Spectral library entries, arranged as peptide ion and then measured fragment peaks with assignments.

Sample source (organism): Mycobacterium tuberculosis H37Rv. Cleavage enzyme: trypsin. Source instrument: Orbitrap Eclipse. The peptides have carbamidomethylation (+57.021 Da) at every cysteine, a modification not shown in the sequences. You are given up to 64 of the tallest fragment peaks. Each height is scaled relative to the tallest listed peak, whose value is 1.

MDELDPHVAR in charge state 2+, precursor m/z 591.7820
110.071	0.20 <immonium H>
120.081	0.14
127.086	0.06
129.102	0.11
136.076	0.19
138.055	0.71
147.113	0.08
155.081	0.13
175.119	0.14 <y1>
181.654	0.07
195.088	0.18
201.124	0.06
202.053	0.11
215.139	0.06
218.150	0.08
219.080	0.29 <a2>
229.118	0.08
245.077	0.09
247.075	0.11 <b2>
249.160	0.21
255.145	0.08
272.171	0.09
277.154	0.06
290.171	0.08 <y5^2>
294.155	0.08
330.191	0.96
346.187	0.05
358.161	0.07
359.204	0.30
376.118	0.11 <b3>
391.243	0.09
400.103	0.06
407.240	0.05
411.731	0.05
474.231	0.19
524.240	0.05
535.240	0.05
559.758	0.15
573.299	0.32
574.295	0.16
579.336	0.55 <y5>
606.275	0.06
654.320	0.06
694.362	0.06 <y6>
702.341	0.33
703.336	0.11
725.357	0.14
751.419	0.06
807.451	0.07 <y7>
817.367	0.43
822.450	0.08
834.366	0.10
837.488	0.06
888.519	0.08
893.490	0.05
905.417	0.17
936.485	0.07 <y8>
939.445	0.07
964.433	1.00
987.592	0.05
1044.604	0.14
1051.505	0.06 <y9>
1068.481	0.06
1069.502	0.06
Match probability: 99%

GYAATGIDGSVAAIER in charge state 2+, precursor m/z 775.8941
115.087	0.06
120.081	0.11
127.086	0.05
129.102	0.06
133.065	0.05
136.076	0.34 <immonium Y>
141.102	0.04
143.118	0.07 <internal-GI-CO>
147.112	0.06
158.091	0.05 <y1-NH3>
171.114	0.05 <internal-GI>
173.093	0.07 <internal-AT>
175.119	0.32 <y1>
181.649	0.08
181.666	0.13
183.417	0.05
193.097	0.63 <a2>
201.123	0.10
211.479	0.05
212.104	0.09
219.115	0.06
221.093	0.37 <b2>
243.134	0.05 <internal-IE>
244.130	0.10 <internal-AAT>
247.109	0.09
254.153	0.05
261.124	0.06
269.126	0.07
292.130	0.60 <b3>
301.153	0.07 <internal-AATG>
304.164	0.11 <y2>
305.735	0.06
330.192	0.77
348.158	0.11
360.193	0.06
417.247	0.09 <y3>
419.200	0.06
457.260	0.10
488.285	0.12 <y4>
536.285	0.07
547.288	0.29
550.269	0.06
559.322	0.27 <y5>
616.312	0.06 <b7-H2O>
644.311	0.06
658.392	0.14 <y6>
659.387	0.09
745.422	0.11 <y7>
802.444	0.77 <y8>
864.494	0.08
917.471	1.00 <y9>
927.490	0.06
953.451	0.07
961.152	0.05
979.525	0.10
1010.470	0.06
1021.465	0.06
1030.551	0.18 <y10>
1050.561	0.11
1087.576	0.90 <y11>
1181.558	0.10
1188.621	0.52 <y12>
1248.671	0.13
1259.657	0.18 <y13>
Match probability: 99%

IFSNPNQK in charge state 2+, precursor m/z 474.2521
112.076	0.10
120.081	0.38 <immonium F>
126.092	0.06
127.087	0.06
129.102	0.13 <y1-H2O>
130.086	0.06 <y1-NH3>
139.087	0.10
141.103	0.06
143.118	0.25
147.113	0.10 <y1>
155.093	0.67
155.118	0.22
157.134	0.08
171.113	0.22
173.129	0.06
175.119	0.14
183.113	0.09
197.104	0.07
201.124	0.06
204.134	0.16
212.103	0.07
219.117	0.46
233.165	0.43 <a2>
247.112	0.09
257.124	0.06
258.145	0.07 <y2-NH3>
261.161	0.09 <b2>
266.161	0.10
275.173	0.06 <y2>
278.162	0.17
294.168	0.30
302.161	0.14
308.173	0.18
310.188	0.11
312.158	0.06
317.219	0.16
320.173	0.16
322.188	0.14
333.190	0.30
336.179	0.33
338.195	0.31
340.162	0.12 <internal-PNQ>
376.154	0.06
406.220	0.14
438.236	0.06
439.226	0.06
442.746	0.17
447.247	1.00
448.216	0.14
469.242	0.16 <y4-NH3>
486.268	0.57 <y4>
502.300	0.14
573.336	0.18
577.259	0.14
664.291	0.71
684.368	0.09
687.343	0.49 <y6>
702.379	0.37
763.362	0.06
777.375	0.58
801.446	0.06
811.432	0.18
834.410	0.25 <y7>
848.411	0.27
Match probability: 99%

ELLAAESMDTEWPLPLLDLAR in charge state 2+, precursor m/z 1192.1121
131.626	0.04
135.282	0.05
138.055	0.05
156.842	0.05
166.899	0.06
175.119	0.17 <y1>
181.649	0.11
181.669	0.24
185.129	0.06 <internal-LA>
215.139	0.22 <a2>
229.423	0.06
243.134	0.22 <b2>
272.125	0.07 <internal-AAE>
314.171	0.08
319.816	0.06
330.192	0.11
338.210	0.14 <b3-H2O>
354.280	0.08
356.219	0.14 <b3>
359.240	0.41 <y3>
385.206	0.12 <internal-LAAE>
409.247	0.08 <b4-H2O>
462.233	0.07
474.263	0.11 <y4>
498.298	0.07 <b5>
587.356	0.10 <y5>
631.156	0.07
714.369	0.08 <b7>
714.660	0.07
797.488	0.47 <y7>
846.406	0.07
935.050	0.07
1007.624	1.00 <y9>
1125.786	0.08
1322.761	0.13 <y11>
1423.795	0.16 <y12>
1424.805	0.19 <y12 iso1>
1538.833	0.08 <y13>
Match probability: 99%

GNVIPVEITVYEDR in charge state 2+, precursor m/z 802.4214
120.081	0.08
127.050	0.05
133.043	0.02
135.621	0.03
155.045	0.08 <b2-NH3>
169.134	0.07 <internal-PV-CO>
172.072	0.41 <b2>
175.119	0.13 <y1>
181.663	0.03
191.118	0.11
197.129	0.05 <internal-PV>
219.113	0.03
226.119	0.07
235.108	0.02
243.146	0.10 <a3>
246.128	0.02
271.141	0.35 <b3>
290.114	0.02
290.148	0.03 <y2>
326.172	0.09 <internal-PVE>
330.192	0.08
339.204	0.02
356.230	0.02 <a4>
381.124	0.04
384.227	0.02 <b4>
439.257	0.03 <internal-IPVE>
464.263	0.04
467.228	0.02
522.292	0.02
540.307	0.02 <internal-PVEIT>
582.253	0.04 <y4>
596.259	0.05
610.814	0.03 <y10^2>
621.363	0.02
636.311	0.05
652.285	0.04
681.321	0.04 <y5>
750.413	0.03
751.421	0.04
782.370	0.08 <y6>
865.382	0.09
880.452	0.02
881.467	0.03
895.454	0.08 <y7>
966.494	0.03
967.493	0.07
968.493	0.09
978.467	0.05
1014.520	0.03
1024.495	0.14 <y8>
1080.573	0.03
1081.577	0.04
1109.505	0.02
1110.508	0.03
1123.564	0.06 <y9>
1167.601	0.02
1168.612	0.03
1202.608	0.03 <y10-H2O>
1203.595	0.03 <y10-NH3>
1220.616	1.00 <y10>
1254.641	0.03
1255.645	0.06
1333.694	0.04 <y11>
1384.686	0.03
Match probability: 99%